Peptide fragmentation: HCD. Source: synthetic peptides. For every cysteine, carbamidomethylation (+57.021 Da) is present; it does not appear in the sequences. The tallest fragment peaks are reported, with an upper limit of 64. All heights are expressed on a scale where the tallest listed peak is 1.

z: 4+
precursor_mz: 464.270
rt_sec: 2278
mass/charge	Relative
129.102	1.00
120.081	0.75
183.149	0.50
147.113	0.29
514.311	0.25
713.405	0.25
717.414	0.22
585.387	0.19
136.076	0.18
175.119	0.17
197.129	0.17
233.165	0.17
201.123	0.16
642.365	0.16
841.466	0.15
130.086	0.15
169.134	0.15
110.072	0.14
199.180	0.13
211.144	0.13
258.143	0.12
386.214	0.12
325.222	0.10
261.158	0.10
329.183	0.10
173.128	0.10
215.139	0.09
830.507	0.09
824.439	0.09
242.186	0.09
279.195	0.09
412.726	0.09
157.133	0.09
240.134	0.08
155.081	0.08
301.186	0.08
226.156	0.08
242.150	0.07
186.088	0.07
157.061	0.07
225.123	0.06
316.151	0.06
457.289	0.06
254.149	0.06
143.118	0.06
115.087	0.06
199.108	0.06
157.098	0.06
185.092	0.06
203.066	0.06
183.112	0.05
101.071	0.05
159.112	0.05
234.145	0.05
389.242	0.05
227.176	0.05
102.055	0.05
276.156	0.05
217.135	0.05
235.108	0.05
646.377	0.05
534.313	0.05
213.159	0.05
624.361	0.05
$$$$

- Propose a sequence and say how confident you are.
  FLKPVISDIQAQGPGRK
Estimated confidence: 99%

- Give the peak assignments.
  129.10  y(1)-H2O
120.08  Imm-F
147.11  y(1)
514.31  y(5)
713.41  y(7)
233.17  a(2)
642.37  y(6)
841.47  y(8)
130.09  y(1)-NH3
386.21  y(11)+++
325.22  internal KPV
261.16  b(2)
824.44  y(8)-NH3
412.73  y(8)-NH3++
316.15  internal ISD
457.29  y(4)
101.07  Imm-Q

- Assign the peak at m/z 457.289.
  It is y(4) at m/z 457.289: the last 4 residues (PGRK), charge 1+.

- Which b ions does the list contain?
  b2.

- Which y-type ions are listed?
  y1, y4, y5, y6, y7, y8 and y11.